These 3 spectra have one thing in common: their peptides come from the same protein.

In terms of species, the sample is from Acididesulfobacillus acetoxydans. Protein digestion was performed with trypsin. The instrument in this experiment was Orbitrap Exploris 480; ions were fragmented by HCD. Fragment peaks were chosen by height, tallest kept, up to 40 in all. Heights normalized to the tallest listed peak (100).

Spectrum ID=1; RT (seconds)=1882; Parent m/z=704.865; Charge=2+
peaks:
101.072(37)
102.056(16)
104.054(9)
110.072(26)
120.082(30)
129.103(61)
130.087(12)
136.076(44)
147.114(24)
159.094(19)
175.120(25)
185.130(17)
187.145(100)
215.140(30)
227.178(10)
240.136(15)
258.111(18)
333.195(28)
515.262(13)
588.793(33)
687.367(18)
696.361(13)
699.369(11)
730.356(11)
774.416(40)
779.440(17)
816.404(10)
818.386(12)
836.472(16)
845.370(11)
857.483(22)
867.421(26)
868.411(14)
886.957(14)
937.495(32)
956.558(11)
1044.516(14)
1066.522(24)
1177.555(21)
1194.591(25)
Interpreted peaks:
y1 +K 147.114
y2 +W 333.195
y6 774.416
y7 +Y 937.495
y8 +E 1066.522
y9 +Q 1194.591
b2 +TI 215.140
y1-H2O 129.103
y1-NH3 130.087
y9-NH3 1177.555
y9-H2O^2 588.793
a2 187.145
p-NH3^2 696.361
int. QE 258.111
imm Q 101.072
imm E 102.056
imm Y 136.076
imm W 159.094
Candidate sequences:
1. TIQEYAEQIWK (0.99)

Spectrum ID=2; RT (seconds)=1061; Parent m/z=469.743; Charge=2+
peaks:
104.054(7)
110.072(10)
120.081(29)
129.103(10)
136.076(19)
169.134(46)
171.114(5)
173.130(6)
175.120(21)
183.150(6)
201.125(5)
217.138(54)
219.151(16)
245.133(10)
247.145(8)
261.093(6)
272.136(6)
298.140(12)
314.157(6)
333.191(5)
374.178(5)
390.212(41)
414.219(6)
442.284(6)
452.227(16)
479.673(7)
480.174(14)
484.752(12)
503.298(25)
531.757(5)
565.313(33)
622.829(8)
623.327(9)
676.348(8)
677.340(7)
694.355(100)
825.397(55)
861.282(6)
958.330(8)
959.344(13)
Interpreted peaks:
y1 +R 175.120
y3 +YN 452.227
y4 +L 565.313
y5 +E 694.355
y6 +M 825.397
b2 +IM 245.133
b3 +E 374.178
y2-NH3 272.136
y5-H2O 676.348
a2 217.138
int. ME 261.093
imm M 104.054
imm Y 136.076
Candidate sequences:
1. IMELYNR (0.99)
Looks chimeric with: YLHEGGYKGGPIVIGSAR (4+), giving y3 333.191, y4 390.212, b3 414.219, y5 503.298

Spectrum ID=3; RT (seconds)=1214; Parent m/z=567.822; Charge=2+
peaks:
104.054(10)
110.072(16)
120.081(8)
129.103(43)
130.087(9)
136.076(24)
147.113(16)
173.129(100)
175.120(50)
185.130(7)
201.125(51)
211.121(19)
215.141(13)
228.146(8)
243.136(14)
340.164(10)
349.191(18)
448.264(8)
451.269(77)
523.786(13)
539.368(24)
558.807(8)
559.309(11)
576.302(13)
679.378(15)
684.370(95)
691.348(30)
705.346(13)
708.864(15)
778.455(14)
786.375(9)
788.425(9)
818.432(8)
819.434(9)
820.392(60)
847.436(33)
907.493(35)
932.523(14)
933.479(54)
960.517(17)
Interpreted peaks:
y1 +R 175.120
y3 +YI 451.269
y5 +LD 679.378
y6 +V 778.455
y7 +E 907.493
b2 +AR 228.146
b6 684.370
b7 +Y 847.436
b8 +I 960.517
y8-NH3^2 523.786
b2-NH3 211.121
b3-NH3 340.164
a7 819.434
a8 932.523
p-H2O^2 558.807
p-NH3^2 559.309
imm Y 136.076
Candidate sequences:
1. AREVLDYIR (0.99)
Looks chimeric with: SLIENEVAMK (2+), giving y1 147.113, b2 201.125, y3 349.191, y4 448.264, y6 691.348, y7 820.392, y8 933.479

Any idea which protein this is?
Alpha-1,4 glucan phosphorylase (DEACI_0807, A0A8S0WQQ2).

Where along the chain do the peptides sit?
IMELYNR (557-563), AREVLDYIR (689-697), TIQEYAEQIWK (791-801).

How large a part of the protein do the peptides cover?
The protein has 806 residues and they cover 27 of them (3%).